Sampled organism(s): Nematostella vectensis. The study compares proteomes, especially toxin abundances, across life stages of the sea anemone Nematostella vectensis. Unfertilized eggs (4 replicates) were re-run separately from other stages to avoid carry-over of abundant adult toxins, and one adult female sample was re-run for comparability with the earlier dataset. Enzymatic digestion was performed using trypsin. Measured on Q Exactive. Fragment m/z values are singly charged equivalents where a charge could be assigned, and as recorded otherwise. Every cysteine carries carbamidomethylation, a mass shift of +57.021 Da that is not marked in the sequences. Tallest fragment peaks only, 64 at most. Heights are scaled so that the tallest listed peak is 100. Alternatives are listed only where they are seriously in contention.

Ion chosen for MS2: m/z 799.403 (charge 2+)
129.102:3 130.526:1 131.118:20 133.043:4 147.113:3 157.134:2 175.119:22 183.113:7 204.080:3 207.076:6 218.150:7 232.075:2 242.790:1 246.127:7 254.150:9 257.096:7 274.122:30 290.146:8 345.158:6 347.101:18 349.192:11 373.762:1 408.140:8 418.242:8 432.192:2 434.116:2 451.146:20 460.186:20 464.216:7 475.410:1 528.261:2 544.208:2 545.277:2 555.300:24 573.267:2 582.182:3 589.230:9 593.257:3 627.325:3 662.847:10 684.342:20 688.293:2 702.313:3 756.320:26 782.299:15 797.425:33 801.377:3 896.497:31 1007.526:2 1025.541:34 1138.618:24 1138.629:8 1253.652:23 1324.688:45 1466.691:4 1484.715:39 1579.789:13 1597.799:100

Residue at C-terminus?
Arginine (R).

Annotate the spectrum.
175.119 y1, 290.146 y2, 418.242 y3, 555.300 y4, 684.342 y5, 797.425 y6, 896.497 y7, 1025.541 y8, 1138.618 y9, 1253.652 y10, 627.325 y10++, 1324.688 y11, 662.847 y11++, 1484.715 y12, 274.122 b2, 345.158 b3, 460.186 b4, 573.267 b5, 702.313 b6, 801.377 b7, 1007.526 y8-H2O, 1466.691 y12-H2O, 246.127 a2, 432.192 a4, 545.277 a5, 1597.799 precursor, 204.080 internal-CA-CO, 232.075 internal-CA, 347.101 internal-CAD, 133.043 Imm-C(cam)

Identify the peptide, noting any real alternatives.
ICADLEVLEHKDR, probability 99%

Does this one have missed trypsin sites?
Yes, 1: after K11.

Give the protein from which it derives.
Propionyl-CoA carboxylase beta chain, mitochondrial (NEMVEDRAFT_v1g188859, A7SED5), residues 523 to 535.